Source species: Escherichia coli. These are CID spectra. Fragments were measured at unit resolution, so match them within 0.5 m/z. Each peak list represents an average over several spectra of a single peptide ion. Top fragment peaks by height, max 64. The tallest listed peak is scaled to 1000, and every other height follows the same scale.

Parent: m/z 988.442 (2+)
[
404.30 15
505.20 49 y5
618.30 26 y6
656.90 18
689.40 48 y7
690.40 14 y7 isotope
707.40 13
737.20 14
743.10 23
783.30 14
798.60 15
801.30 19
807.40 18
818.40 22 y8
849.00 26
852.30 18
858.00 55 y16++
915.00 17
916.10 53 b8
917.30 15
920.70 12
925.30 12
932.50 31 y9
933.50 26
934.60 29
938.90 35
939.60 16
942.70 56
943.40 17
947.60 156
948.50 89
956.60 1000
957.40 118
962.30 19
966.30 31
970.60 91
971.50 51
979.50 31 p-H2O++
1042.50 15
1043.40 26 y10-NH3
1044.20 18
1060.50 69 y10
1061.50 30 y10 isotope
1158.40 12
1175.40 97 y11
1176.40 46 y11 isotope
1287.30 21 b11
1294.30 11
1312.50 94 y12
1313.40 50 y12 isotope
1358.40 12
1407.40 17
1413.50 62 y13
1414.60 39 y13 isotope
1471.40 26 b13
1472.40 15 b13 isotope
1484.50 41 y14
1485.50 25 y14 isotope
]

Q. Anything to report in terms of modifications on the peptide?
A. Yes, the following: oxidation on M1.

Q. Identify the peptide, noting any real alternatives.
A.
* M[+15.9949]NTEATHDQNEALTTGAR - secure

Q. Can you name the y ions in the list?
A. y5, y6, y7, y8, y9, y10, y11, y12, y13, y14 and y16.

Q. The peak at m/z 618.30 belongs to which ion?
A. m/z 618.30 corresponds to y6, i.e. the last 6 residues (LTTGAR), charge 1+.

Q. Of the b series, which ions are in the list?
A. b8, b11 and b13.